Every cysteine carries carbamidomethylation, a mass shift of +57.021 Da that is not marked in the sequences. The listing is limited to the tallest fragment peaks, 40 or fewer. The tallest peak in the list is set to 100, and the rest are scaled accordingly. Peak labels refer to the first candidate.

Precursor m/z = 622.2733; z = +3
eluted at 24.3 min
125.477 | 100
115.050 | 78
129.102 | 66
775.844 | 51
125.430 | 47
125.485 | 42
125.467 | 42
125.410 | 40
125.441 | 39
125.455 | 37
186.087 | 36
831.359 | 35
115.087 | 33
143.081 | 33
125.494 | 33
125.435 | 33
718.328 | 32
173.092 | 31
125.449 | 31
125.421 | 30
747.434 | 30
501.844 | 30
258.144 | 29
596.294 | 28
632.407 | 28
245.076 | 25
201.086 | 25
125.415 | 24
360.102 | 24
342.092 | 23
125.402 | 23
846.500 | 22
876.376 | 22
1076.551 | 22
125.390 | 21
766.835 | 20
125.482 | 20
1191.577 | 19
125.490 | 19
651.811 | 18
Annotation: 632.407 [y5], 747.434 [y6], 846.500 [y7], 1076.551 [y9], 1191.577 [y10], 596.294 [y10(2+)], 718.328 [y12(2+)], 775.844 [y13(2+)], 115.050 [b1], 186.087 [b2], 129.102 [y1-H2O], 258.144 [y2-NH3], 651.811 [y11-H2O(2+)], 766.835 [y13-H2O(2+)], 831.359 [y14-H2O(2+)], 342.092 [internal EDD-H2O], 360.102 [internal EDD]
Assignment: [Carbamyl]-AAEDDEDDDVDTKKQK (high)
Formula: C73H117N21O36
Calculated mass: 1863.7970 Da
Share of listed intensity explained: 42%
Bonds covered: 9 of 15
Protein: Prothymosin alpha (PTMA, P06454)
Residues the ladder does not order: D5-E6, T12-K16

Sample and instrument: The sample was sourced from Homo sapiens. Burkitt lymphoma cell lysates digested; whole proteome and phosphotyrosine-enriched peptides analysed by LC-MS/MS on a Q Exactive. Sample details: material: Burkitt lymphoma cells; extract: whole proteome; method: Q Exactive LC-MS/MS. The proteins underwent trypsin digestion. Peptide fragmentation: HCD.